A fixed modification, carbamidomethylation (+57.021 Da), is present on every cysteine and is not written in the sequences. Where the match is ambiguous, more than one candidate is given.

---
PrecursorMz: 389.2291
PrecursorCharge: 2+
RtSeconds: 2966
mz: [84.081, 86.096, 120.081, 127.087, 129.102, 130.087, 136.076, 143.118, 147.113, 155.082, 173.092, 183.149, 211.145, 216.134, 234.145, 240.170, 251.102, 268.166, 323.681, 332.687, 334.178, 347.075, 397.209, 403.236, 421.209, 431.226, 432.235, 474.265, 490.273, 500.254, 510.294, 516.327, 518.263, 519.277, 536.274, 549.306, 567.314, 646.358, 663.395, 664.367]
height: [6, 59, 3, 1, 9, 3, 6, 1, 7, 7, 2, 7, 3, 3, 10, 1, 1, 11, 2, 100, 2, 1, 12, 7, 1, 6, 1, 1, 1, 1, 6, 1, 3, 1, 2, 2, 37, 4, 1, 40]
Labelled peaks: y1 +K 147.11 | y2 +S 234.15 | y3 +Y 397.21 | y4 +L 510.29 | y5 +G 567.31 | y6 +P 664.37 | y6++ 332.69 | b2 +LP 211.15 | b3 +G 268.17 | y1-H2O 129.10 | y1-NH3 130.09 | y2-H2O 216.13 | y5-H2O 549.31 | y6-H2O 646.36 | y6-H2O++ 323.68 | a2 183.15 | a3 240.17 | int(PG-CO) 127.09 | int(PG) 155.08 | int(YS) 251.10 | int(GLY) 334.18 | int(GLYS) 421.21 | int(PGLY) 431.23 | int(PGLYS) 518.26 | imm K-NH3 84.08 | imm L/I 86.10 | imm Y 136.08
Rank 1: LPGLYSK (prob. 0.99)
Modifications: none
Chemical formula: C37H60N8O10
Error: +0.5 ppm
Bond coverage: 6 of 6
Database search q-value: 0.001
Protein match: Polysaccharide lyase 14 domain-containing protein (BV898_19089, A0A9X6NI21)
Residues: 141-147
Taxon: Hypsibius exemplaris
Neutral mass: 776.444 Da

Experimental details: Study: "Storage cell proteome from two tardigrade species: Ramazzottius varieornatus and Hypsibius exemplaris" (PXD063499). The study's record names Ramazzottius varieornatus and Hypsibius exemplaris. Sample conditions: material: storage cells; treatment: starved 48 h. The proteins were cleaved with trypsin. Tandem mass spectra were obtained on Orbitrap Exploris 480 by means of HCD fragmentation.